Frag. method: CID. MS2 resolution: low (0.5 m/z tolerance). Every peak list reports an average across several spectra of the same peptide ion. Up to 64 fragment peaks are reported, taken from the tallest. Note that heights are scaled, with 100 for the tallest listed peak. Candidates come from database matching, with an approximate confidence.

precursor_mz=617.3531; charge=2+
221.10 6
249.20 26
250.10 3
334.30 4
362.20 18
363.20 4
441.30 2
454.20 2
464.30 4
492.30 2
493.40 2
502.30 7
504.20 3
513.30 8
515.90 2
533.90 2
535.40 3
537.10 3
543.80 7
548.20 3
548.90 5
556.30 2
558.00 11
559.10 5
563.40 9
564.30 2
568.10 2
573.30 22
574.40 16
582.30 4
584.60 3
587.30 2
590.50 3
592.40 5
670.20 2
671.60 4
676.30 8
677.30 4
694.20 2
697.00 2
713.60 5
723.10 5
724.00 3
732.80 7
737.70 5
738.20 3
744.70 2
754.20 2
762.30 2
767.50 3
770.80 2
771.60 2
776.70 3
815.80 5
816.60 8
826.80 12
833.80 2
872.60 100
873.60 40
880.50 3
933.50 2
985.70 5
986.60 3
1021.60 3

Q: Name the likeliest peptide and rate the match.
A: E[Glu->pyro-Glu]HIPVLVYGPK - 0.99

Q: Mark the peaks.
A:
221.10 a2
249.20 b2
334.30 a3
362.20 b3
363.20 b3 isotope
441.30 b4-H2O
464.30 y4
493.40 y9++
563.40 y5
564.30 y5 isotope
671.60 b6
872.60 y8
873.60 y8 isotope
933.50 b8
985.70 y9
986.60 y9 isotope

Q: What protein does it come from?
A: Phosphopentomutase (deoB, P0A6K6), residues 362 to 372.